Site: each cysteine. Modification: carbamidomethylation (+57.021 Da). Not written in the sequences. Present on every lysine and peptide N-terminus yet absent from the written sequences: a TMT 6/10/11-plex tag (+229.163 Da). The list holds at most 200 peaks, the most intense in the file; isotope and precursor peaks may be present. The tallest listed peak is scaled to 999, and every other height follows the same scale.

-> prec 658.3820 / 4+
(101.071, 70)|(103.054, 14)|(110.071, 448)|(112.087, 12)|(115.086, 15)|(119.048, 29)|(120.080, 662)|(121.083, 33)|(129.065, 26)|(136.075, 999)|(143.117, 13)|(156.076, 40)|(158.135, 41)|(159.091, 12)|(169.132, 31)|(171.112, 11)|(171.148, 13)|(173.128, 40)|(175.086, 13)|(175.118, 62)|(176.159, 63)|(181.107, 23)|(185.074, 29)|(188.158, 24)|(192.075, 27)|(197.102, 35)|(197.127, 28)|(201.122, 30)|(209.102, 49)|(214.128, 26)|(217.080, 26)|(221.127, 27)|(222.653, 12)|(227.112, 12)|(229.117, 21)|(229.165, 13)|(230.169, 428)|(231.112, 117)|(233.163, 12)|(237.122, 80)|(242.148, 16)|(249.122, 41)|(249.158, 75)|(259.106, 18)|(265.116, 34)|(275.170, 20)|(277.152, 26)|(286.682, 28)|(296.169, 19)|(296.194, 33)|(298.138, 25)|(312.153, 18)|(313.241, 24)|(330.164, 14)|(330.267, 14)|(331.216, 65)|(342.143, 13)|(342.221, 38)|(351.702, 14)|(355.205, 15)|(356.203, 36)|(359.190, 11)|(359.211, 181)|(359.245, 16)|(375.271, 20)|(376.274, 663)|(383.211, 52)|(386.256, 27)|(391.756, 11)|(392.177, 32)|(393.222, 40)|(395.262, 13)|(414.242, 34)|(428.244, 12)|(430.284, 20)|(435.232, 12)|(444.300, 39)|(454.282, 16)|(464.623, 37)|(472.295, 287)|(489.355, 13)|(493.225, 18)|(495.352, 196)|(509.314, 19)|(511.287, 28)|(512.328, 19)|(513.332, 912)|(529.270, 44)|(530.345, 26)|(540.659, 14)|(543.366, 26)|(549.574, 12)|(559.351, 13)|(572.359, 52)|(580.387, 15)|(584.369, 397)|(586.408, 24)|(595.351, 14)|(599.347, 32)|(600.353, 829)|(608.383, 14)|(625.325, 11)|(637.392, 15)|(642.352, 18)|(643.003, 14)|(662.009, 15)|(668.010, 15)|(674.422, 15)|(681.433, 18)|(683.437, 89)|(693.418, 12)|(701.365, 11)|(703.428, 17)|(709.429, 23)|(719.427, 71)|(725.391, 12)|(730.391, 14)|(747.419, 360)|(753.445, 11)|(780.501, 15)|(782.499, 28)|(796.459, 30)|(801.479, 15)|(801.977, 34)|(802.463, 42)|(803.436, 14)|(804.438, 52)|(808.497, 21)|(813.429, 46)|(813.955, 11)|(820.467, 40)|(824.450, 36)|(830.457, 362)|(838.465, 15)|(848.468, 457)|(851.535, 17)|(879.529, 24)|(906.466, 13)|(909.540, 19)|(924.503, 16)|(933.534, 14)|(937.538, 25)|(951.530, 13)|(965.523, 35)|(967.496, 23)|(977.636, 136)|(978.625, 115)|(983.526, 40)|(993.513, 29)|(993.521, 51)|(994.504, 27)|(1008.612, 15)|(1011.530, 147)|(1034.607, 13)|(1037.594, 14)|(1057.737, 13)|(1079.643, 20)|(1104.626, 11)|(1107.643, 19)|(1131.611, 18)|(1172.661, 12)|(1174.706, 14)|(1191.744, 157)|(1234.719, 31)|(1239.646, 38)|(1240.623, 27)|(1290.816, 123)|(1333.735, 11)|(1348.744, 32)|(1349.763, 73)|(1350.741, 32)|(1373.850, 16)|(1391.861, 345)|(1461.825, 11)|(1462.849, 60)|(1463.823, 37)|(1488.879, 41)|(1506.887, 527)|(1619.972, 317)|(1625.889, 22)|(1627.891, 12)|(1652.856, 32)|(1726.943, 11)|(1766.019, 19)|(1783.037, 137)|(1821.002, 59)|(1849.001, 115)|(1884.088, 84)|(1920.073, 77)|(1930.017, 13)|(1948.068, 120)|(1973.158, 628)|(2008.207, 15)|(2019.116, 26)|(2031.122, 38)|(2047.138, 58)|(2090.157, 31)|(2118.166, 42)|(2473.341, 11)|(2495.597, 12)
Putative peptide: ELQFTYLDTVGRPVVVAHK
Posterior probability: 99%
Mods: only the fixed ones
Chemical formula: C116[13C]8H198N28[15N]2O32
Calculated monoisotopic mass: 2629.4998 Da
Error: -0.3 ppm
Fragment matches: 101.071: Imm-Q | 110.071: Imm-H | 112.087: Imm-R-NH3 | 120.080: Imm-F | 121.083: Imm-F iso1 | 136.075: Imm-Y | 143.117: internal VA-CO | 169.132: internal PV-CO | 171.112: internal VA | 173.128: internal TV-CO | 181.107: internal AH-CO | 197.127: internal PV | 201.122: internal TV | 209.102: internal AH | 214.128: internal GR | 217.080: internal DT | 221.127: internal FT-CO | 229.117: internal LD | 230.169: cleaved tag | 231.112: internal FT-H2O | 237.122: internal TY-CO | 242.148: internal LQ | 249.122: internal FT | 249.158: internal YL-CO | 265.116: internal TY | 277.152: internal YL | 296.194: internal PVV | 312.153: internal LDT-H2O | 330.164: internal LDT | 331.216: a1 | 342.221: y4²⁺ | 359.211: b1 | 359.245: y1-NH3 | 376.274: y1 | 391.756: y5²⁺ | 392.177: internal YLD | 395.262: internal PVVV | 414.242: internal TVGR | 444.300: a2 | 454.282: b2-H2O | 464.623: y11³⁺ | 472.295: b2 | 493.225: internal TYLD | 513.332: y2 | 540.659: y13³⁺ | 559.351: y8-NH3²⁺ | 572.359: a3 | 584.369: y3 | 600.353: b3 | 637.392: y10-NH3²⁺ | 683.437: y4 | 719.427: a4 | 730.391: b4-NH3 | 747.419: b4 | 782.499: y5 | 801.479: y13-H2O²⁺ | 801.977: y13-NH3²⁺ | 830.457: b5-H2O | 848.468: b5 | 933.534: y15-H2O²⁺ | 965.523: b15-H2O²⁺ | 978.625: y7 | 993.521: b6-H2O | 994.504: b6-NH3 | 1011.530: b6 | 1191.744: y9 | 1239.646: b8 | 1290.816: y10 | 1373.850: y11-H2O | 1391.861: y11 | 1488.879: y12-H2O | 1506.887: y12 | 1619.972: y13 | 1766.019: y14-NH3 | 1783.037: y14 | 1821.002: a14 | 1849.001: b14 | 1884.088: y15 | 1920.073: a15 | 1948.068: b15 | 2047.138: b16 | 2118.166: b17

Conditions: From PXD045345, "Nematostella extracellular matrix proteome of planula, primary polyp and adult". Species: Nematostella vectensis. Experimental condition: material: decellularized mesoglea (extracellular matrix). Proteins were proteolysed with trypsin. Spectrometer: Q Exactive.